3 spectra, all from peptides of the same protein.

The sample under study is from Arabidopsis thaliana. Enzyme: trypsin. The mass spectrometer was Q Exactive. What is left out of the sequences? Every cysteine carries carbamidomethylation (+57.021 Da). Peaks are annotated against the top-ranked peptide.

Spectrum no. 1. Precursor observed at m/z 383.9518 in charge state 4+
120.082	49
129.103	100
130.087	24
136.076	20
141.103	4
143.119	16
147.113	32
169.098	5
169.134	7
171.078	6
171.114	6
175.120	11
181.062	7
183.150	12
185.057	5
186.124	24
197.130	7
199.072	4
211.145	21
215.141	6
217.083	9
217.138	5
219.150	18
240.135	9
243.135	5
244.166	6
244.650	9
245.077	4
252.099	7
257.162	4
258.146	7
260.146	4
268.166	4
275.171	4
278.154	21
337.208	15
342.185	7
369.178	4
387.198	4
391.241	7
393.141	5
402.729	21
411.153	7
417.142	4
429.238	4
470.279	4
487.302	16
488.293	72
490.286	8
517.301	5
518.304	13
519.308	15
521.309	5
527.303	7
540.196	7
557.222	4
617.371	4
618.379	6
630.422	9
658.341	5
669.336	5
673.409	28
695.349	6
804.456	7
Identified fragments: y1 = 147.113 | y2 = 278.154 | y3 = 391.241 | y4 = 488.293 | y4(2+) = 244.650 | y6 = 673.409 | y6(2+) = 337.208 | y7 = 804.456 | y7(2+) = 402.729 | y1-18 = 129.103 | y1-17 = 130.087 | y2-18 = 260.146 | y4-18 = 470.279 | PLM internal = 342.185
Putative IDs:
1. NDEKELMGKPLMK (0.99)

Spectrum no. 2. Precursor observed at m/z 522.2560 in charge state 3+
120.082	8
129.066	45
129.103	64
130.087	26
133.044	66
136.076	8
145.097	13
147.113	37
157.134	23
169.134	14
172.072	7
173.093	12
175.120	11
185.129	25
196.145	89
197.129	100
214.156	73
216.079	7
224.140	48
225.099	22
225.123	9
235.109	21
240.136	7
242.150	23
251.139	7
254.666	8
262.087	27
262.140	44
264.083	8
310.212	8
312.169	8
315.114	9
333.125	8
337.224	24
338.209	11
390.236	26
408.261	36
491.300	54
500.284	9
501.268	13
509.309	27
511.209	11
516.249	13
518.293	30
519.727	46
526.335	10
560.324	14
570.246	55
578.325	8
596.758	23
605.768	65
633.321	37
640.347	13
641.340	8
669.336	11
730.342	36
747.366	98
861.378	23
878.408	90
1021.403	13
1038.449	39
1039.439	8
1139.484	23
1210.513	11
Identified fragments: y1 = 147.113 | y2 = 262.140 | y3 = 390.236 | y4 = 518.293 | y5 = 633.321 | y6 = 747.366 | y7 = 878.408 | y8(2+) = 519.727 | y9 = 1139.484 | y9(2+) = 570.246 | y10 = 1210.513 | y10(2+) = 605.768 | b2 = 242.150 | y1-18 = 129.103 | y1-17 = 130.087 | y4-18 = 500.284 | y4-17 = 501.268 | y4-17(2+) = 251.139 | y6-17 = 730.342 | y7-17 = 861.378 | y8-17 = 1021.403 | y8-17(2+) = 511.209 | y10-18(2+) = 596.758 | b2-18 = 224.140 | b2-17 = 225.123 | b3-18 = 337.224 | b3-17 = 338.209 | b4-18 = 408.261 | b5-18 = 509.309 | b6-18 = 669.336 | a2 = 214.156 | prec-18(3+) = 516.249 | AT-28 internal = 145.097 | IA-28 internal = 157.134 | AT internal = 173.093 | IA internal = 185.129 | TC internal = 262.087 | ATC-18 internal = 315.114 | ATC internal = 333.125 | immonium C(cam) = 133.044
Putative IDs:
1. QIIATCMNDQKDK (0.99)

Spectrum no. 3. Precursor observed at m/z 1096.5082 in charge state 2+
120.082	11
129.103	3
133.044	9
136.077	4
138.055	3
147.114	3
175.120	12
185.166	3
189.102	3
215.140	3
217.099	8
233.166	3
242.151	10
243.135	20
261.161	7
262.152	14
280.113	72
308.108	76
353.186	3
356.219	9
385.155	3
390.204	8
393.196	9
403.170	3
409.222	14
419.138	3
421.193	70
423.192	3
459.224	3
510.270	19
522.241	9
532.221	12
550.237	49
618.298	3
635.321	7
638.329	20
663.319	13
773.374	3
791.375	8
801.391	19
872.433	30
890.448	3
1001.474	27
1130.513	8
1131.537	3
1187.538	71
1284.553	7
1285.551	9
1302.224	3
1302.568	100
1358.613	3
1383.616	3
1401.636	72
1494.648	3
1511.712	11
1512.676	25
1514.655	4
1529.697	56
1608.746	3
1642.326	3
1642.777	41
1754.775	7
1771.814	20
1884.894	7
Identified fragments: y1 = 175.120 | y2 = 262.152 | y3 = 409.222 | y4 = 510.270 | y5 = 638.329 | y6 = 801.391 | y7 = 872.433 | y8 = 1001.474 | y9 = 1130.513 | y10 = 1187.538 | y11 = 1302.568 | y12 = 1401.636 | y13 = 1529.697 | y14 = 1642.777 | y15 = 1771.814 | y16 = 1884.894 | b2 = 308.108 | b3 = 421.193 | b4 = 550.237 | b5 = 663.319 | b6 = 791.375 | b7 = 890.448 | y11-18 = 1284.553 | y11-17 = 1285.551 | y12-18 = 1383.616 | y13-17 = 1512.676 | b4-18 = 532.221 | b6-18 = 773.374 | a1 = 133.044 | a2 = 280.113 | a3 = 393.196 | a4 = 522.241 | a5 = 635.321 | LE-28 internal = 215.140 | FL-28 internal = 233.166 | LQ internal = 242.151 | LE internal = 243.135 | FL internal = 261.161 | LEL internal = 356.219 | FLE internal = 390.204 | immonium F = 120.082 | immonium Y = 136.077
Putative IDs:
1. CFLELQVDGEEAYQTFSR (0.99)

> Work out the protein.
Elongation factor 2 (LOS1, Q9ASR1).

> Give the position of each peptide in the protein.
CFLELQVDGEEAYQTFSR (163-180), QIIATCMNDQKDK (281-293), NDEKELMGKPLMK (307-319).

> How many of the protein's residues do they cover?
They cover 5% of the protein, 44 of its 843 residues.